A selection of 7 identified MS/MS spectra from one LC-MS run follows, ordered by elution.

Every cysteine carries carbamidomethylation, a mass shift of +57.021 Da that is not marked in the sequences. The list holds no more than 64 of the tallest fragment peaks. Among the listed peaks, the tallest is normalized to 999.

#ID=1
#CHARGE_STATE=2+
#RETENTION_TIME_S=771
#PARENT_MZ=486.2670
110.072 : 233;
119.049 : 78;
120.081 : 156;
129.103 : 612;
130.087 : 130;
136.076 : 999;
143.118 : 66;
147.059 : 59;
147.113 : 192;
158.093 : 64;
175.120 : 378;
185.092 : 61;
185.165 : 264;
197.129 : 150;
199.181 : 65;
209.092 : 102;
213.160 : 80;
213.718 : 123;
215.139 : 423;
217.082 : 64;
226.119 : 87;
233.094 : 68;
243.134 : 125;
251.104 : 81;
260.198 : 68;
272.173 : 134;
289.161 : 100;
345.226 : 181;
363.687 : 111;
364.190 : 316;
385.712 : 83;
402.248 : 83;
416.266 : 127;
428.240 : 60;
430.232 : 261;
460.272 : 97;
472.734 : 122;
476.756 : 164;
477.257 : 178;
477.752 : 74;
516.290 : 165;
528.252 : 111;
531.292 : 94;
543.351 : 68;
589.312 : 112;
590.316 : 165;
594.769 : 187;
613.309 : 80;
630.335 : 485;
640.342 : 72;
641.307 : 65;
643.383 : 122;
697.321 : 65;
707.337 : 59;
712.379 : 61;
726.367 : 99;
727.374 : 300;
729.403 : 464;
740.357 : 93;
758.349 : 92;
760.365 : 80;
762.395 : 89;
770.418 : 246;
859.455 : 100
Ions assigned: 630.335 [y5]; 729.403 [y6]; 215.139 [a2]; 175.120 [y1]; 516.290 [y4]; 243.134 [b2]; 289.161 [y2]; 402.248 [y3]; 613.309 [y5-NH3]; 477.752 [p-NH3^2]; 158.093 [y1-NH3]; 712.379 [y6-NH3]
Top candidate: EIVNNINR
Conf.: almost certain, 99%

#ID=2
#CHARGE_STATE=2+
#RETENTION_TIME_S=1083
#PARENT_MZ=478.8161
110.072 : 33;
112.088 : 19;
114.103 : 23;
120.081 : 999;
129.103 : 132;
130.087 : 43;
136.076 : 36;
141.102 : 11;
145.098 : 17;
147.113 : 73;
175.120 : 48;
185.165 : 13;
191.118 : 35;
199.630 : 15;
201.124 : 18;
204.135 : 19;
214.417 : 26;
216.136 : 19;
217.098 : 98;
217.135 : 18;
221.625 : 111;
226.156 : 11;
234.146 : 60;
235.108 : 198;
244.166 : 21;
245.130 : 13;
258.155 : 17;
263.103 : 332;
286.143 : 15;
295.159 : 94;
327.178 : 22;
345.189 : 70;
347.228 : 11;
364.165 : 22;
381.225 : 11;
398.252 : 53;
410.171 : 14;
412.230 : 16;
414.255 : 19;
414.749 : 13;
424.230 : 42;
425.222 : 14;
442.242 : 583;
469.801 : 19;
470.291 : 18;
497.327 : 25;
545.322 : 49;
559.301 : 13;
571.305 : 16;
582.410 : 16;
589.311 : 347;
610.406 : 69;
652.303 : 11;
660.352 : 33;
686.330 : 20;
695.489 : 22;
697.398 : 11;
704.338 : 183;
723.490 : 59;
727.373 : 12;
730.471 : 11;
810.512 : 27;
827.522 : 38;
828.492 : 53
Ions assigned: 129.103 [y1-H2O]; 147.113 [y1]; 610.406 [b5]; 234.146 [y2]; 723.490 [b6]; 130.087 [y1-NH3]; 216.136 [y2-H2O]; 112.088 [imm. R-NH3]; 582.410 [a5]; 347.228 [y3]
Top candidate: RNIILISK
Conf.: highly likely, 90%

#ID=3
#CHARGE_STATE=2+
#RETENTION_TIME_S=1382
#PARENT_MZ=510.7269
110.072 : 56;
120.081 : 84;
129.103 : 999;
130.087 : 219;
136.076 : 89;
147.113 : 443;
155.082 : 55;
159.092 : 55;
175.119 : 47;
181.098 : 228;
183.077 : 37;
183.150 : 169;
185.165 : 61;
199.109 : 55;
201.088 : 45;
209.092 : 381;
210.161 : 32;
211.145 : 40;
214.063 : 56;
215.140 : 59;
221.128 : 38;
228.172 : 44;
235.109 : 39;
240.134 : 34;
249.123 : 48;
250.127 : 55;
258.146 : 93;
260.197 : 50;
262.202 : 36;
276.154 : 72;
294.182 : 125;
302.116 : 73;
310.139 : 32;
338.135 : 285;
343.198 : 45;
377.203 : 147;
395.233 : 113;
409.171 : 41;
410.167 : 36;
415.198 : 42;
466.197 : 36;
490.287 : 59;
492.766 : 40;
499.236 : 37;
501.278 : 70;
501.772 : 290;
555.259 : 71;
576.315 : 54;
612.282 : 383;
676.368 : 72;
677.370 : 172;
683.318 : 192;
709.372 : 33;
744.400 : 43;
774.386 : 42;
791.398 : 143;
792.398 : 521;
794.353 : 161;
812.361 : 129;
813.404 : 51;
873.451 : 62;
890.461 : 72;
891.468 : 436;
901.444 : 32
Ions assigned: 129.103 [y1-H2O]; 147.113 [y1]; 612.282 [y5]; 209.092 [b2]; 338.135 [b3]; 181.098 [a2]; 130.087 [y1-NH3]; 683.318 [y6]; 794.353 [y7-H2O]; 812.361 [y7]; 294.182 [y2]; 395.233 [y3]; 120.081 [imm. F]; 555.259 [y4]; 409.171 [b4]; 466.197 [b5]; 310.139 [a3]
Top candidate: (pyro)-QPEAGCTFK
Conf.: almost certain, 99%
Likely also present: KVDWLTEK, 2+, precursor 509.78. Ions: 228.172 [b2]; 276.154 [y2]; 343.198 [b3]; 377.203 [y3]; 490.287 [y4]; 676.368 [y5]; 791.398 [y6]; 890.461 [y7]

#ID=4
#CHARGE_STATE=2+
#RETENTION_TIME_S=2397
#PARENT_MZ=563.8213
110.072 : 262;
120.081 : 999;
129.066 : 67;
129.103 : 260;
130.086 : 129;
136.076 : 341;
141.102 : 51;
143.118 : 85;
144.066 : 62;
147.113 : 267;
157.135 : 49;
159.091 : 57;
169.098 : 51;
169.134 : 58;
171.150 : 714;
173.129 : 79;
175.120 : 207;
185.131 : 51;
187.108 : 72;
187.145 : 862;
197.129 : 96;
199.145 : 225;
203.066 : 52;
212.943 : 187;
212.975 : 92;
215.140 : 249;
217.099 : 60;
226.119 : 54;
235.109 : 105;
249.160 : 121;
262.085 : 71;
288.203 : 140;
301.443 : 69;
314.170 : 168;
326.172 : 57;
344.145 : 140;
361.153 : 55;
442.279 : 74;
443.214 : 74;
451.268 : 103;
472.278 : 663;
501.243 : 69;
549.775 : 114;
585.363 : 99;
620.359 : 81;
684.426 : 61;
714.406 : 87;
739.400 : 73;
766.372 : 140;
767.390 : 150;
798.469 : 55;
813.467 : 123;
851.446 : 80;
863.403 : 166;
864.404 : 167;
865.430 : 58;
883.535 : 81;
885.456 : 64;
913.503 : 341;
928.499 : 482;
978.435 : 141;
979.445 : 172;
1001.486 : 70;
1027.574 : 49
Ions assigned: 171.150 [a2]; 472.278 [y4]; 928.499 [y8]; 147.113 [y1]; 129.103 [y1-H2O]; 199.145 [b2]; 314.170 [b3]; 344.145 [DVE internal]; 130.086 [y1-NH3]; 813.467 [y7]; 585.363 [y5]; 714.406 [y6]; 443.214 [VDVE internal]; 326.172 [PVE internal]; 1027.574 [y9]
Top candidate: VVDVEIPVEK
Conf.: almost certain, 99%

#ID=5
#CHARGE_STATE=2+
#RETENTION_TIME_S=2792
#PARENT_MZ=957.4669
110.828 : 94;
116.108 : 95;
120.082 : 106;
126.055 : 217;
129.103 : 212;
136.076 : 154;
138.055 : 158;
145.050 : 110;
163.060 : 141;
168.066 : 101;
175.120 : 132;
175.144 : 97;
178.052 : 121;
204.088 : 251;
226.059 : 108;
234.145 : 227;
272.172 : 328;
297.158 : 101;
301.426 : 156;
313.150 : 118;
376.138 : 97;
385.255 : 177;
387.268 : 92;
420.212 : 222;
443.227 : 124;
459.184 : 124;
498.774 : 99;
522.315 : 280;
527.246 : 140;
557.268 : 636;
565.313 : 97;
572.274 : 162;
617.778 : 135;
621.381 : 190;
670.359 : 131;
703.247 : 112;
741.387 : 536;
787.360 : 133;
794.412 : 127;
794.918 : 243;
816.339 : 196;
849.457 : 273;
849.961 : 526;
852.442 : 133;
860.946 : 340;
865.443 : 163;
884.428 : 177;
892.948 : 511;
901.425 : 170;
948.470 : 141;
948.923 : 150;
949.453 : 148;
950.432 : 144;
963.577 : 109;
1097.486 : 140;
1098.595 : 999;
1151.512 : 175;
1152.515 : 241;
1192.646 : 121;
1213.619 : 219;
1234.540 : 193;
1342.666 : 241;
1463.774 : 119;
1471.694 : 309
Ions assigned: 1098.595 [y10]; 557.268 [y5]; 741.387 [y7]; 1471.694 [y13]; 1342.666 [y12]; 234.145 [y2]; 420.212 [y4]; 1213.619 [y11]; 129.103 [y1-H2O]; 816.339 [b7]; 884.428 [b16^2]; 572.274 [b5]; 948.470 [p-H2O^2]; 670.359 [y6]; 443.227 [b4]; 459.184 [SNQE internal]; 120.082 [imm. F]; 297.158 [b3-H2O]
Top candidate: ISNQEEDPFIAIHADSK
Conf.: almost certain, 99%

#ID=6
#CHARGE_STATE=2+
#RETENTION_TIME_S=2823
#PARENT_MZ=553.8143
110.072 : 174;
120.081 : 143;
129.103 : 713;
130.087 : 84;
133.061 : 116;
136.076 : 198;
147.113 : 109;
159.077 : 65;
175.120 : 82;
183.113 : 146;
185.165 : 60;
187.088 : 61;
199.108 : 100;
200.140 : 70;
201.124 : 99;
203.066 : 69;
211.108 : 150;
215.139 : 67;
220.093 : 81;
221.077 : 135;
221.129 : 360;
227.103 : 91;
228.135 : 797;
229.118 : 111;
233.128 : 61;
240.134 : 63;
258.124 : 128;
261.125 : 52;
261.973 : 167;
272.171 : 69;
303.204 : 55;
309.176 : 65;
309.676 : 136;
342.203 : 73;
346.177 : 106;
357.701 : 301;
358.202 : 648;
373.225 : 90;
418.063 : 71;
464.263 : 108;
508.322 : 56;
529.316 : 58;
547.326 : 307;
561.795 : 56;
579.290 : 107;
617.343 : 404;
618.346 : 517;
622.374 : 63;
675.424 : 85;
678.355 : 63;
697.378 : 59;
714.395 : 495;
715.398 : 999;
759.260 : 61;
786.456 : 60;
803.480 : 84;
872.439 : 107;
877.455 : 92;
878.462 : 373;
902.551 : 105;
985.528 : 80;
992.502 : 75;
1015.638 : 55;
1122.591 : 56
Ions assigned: 129.103 [y1-H2O]; 183.113 [b2-H2O]; 120.081 [imm. F]; 147.113 [y1]; 201.124 [b2]; 130.087 [y1-NH3]; 303.204 [y3]
Top candidate: ISALSFGQVGK
Conf.: highly likely, 90%
Likely also present: TFPELDDHHHLGHVDAAFR, 4+, precursor 554.27. Ions: 175.120 [y1]; 346.177 [b3]; 464.263 [y4]; 579.290 [y5]; 678.355 [y6]; 872.439 [y8]; 985.528 [y9]

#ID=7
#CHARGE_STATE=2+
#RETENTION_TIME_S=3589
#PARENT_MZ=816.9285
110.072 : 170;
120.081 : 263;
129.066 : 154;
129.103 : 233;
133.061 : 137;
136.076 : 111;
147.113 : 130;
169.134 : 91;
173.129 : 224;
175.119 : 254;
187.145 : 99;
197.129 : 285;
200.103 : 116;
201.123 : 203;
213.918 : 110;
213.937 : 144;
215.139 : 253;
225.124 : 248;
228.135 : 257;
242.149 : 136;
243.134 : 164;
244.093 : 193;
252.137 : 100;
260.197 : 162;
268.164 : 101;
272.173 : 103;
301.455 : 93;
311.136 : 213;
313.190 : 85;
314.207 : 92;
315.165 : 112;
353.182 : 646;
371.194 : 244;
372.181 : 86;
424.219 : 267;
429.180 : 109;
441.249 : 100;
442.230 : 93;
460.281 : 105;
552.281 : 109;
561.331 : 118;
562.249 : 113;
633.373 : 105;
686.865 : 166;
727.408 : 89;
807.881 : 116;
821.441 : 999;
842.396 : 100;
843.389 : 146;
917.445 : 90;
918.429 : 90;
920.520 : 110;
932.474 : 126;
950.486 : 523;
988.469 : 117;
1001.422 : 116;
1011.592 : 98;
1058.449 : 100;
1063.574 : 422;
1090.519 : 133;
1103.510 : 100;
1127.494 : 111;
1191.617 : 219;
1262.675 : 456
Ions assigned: 821.441 [y7]; 353.182 [b3-H2O]; 950.486 [y8]; 1262.675 [y11]; 1063.574 [y9]; 424.219 [b4-H2O]; 215.139 [a2]; 225.124 [b2-H2O]; 371.194 [b3]; 129.103 [y1-H2O]; 1191.617 [y10]; 686.865 [y12-H2O^2]; 243.134 [b2]; 260.197 [y2]; 242.149 [LQ internal]; 147.113 [y1]; 932.474 [y8-H2O]; 561.331 [y5]; 200.103 [QA internal]; 562.249 [PYTAE internal]; 136.076 [imm. Y]; 552.281 [b5-H2O]; 460.281 [y4]; 441.249 [LQAQ internal]; 442.230 [b4]; 313.190 [LQA internal]
Top candidate: ELQAQLEPYTAELK
Conf.: almost certain, 99%

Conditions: The sample was prepared from Danio rerio. Conditions of this sample: material: gastrointestinal tract. Peptides were generated by digestion with trypsin. The spectra come from Q Exactive HF, and fragmentation was by HCD.